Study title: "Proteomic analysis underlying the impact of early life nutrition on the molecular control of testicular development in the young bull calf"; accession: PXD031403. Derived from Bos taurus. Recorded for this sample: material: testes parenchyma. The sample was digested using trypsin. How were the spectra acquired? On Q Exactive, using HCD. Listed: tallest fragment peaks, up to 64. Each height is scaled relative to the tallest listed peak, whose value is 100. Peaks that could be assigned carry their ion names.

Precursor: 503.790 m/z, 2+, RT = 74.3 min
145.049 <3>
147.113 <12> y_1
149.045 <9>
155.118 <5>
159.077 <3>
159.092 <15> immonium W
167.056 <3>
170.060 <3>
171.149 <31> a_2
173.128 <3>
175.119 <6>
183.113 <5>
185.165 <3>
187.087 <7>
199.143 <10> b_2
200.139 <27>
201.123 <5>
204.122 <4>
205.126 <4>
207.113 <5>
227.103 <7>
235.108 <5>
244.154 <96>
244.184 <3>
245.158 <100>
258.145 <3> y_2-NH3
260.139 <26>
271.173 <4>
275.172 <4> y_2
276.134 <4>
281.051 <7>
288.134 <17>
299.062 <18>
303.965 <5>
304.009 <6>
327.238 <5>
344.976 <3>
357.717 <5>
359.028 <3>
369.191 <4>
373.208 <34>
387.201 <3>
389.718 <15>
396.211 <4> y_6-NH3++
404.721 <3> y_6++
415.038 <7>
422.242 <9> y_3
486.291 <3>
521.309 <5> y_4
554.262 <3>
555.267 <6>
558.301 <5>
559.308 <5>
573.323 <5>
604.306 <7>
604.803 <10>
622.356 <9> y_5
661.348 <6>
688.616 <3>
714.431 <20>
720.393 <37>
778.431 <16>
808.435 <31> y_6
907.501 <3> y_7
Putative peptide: VVWTVFQK
Certainty: confident
Could also be: none
Elemental formula: C50H75N11O11; Monoisotopic mass: 1005.5648 Da; Share of listed intensity explained: 19%; Protein: Carbonic anhydrase 4 (CA4, Q95323); Position in protein: 233-240; Precursor neutral mass: 1005.565 Da; Residues whose order the peaks leave open: none